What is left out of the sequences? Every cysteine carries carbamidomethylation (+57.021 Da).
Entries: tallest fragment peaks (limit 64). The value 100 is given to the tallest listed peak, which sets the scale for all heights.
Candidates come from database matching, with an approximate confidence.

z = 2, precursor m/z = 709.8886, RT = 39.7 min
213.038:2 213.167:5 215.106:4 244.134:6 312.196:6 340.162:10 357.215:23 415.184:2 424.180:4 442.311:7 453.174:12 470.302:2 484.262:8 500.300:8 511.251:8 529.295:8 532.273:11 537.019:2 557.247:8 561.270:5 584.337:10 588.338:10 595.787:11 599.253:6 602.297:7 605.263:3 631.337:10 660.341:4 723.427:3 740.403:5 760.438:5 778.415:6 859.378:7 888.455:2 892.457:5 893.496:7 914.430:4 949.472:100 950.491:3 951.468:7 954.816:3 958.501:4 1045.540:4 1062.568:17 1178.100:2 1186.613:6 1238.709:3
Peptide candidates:
- SGVLIGNFVENAAK | 99%
Elemental formula: C63H103N17O20; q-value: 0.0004; Source protein: Uncharacterized protein (CHLRE_11g469000v5, A8JC52); Position in protein: 26-39; Species: Chlamydomonas reinhardtii; Observed mass: 1417.763 Da
Assigned peaks: {"y5": 532.273, "y6 +V": 631.337, "y7 +F": 778.415, "y8 +N": 892.457, "y9 +G": 949.472, "y10 +I": 1062.568, "y11^2+ +L": 588.338, "b3 +SGV": 244.134, "b4 +L": 357.215, "b5 +I": 470.302, "y10-NH3": 1045.540}

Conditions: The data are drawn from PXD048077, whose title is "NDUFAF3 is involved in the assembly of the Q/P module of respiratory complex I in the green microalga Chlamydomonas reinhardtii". The sample was prepared from Chlamydomonas reinhardtii. Conditions of this sample: material: purified mitochondria; extract: immunoprecipitation eluate. The protein sample was treated with trypsin for digestion. Instrument: Q Exactive.